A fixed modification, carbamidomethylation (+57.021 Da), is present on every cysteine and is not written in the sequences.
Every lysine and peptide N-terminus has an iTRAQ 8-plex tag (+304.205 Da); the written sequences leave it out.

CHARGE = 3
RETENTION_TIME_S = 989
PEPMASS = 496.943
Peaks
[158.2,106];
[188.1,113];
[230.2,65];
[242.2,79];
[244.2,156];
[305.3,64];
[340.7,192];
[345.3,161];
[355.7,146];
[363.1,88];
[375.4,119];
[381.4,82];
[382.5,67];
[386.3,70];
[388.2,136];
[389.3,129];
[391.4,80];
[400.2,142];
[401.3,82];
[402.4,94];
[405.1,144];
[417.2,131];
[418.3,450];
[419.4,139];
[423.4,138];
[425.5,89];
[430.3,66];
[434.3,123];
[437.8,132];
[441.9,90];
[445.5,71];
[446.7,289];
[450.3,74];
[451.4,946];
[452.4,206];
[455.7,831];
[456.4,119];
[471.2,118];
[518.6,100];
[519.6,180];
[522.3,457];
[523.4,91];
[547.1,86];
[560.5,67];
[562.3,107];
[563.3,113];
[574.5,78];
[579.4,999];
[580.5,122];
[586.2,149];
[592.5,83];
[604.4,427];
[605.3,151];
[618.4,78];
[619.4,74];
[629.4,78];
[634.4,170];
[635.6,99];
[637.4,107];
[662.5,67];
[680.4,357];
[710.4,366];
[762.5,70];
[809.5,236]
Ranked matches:
* EEM[Oxidation]VTGAK, 0.99
Mods: oxidation on M3 | Chemical formula: C49[13C]14H109N15[15N]2O21S | Monoisotopic mass: 1487.8115 Da | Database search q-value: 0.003 | From protein: E3 ubiquitin-protein ligase synoviolin (Syvn1, A6HZC0) | Observed mass: 1487.807 Da | Order not shown by the fragments: E1-E2
Annotation: 340.7 (y4++); 405.1 (b4++); 434.3 (b1 or y1-NH3); 446.7 (b5-H2O++); 451.4 (y1); 452.4 (y1 isotope); 455.7 (b5++); 522.3 (y2); 523.4 (y2 isotope); 562.3 (y3-NH3); 563.3 (b2); 579.4 (y3); 580.5 (y3 isotope); 662.5 (y4-H2O); 680.4 (y4); 710.4 (b3); 762.5 (y5-NH3); 809.5 (b4)

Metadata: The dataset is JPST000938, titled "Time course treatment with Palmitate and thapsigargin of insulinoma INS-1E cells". The sample analysed here came from Rattus rattus. The sample: material: INS-1E insulinoma cells; strain: INS-1E. Protein cleavage by trypsin. The measurements used LTQ Orbitrap Velos as the mass spectrometer and CID for fragmentation. Fragment masses are of low resolution, good to about 0.5 m/z.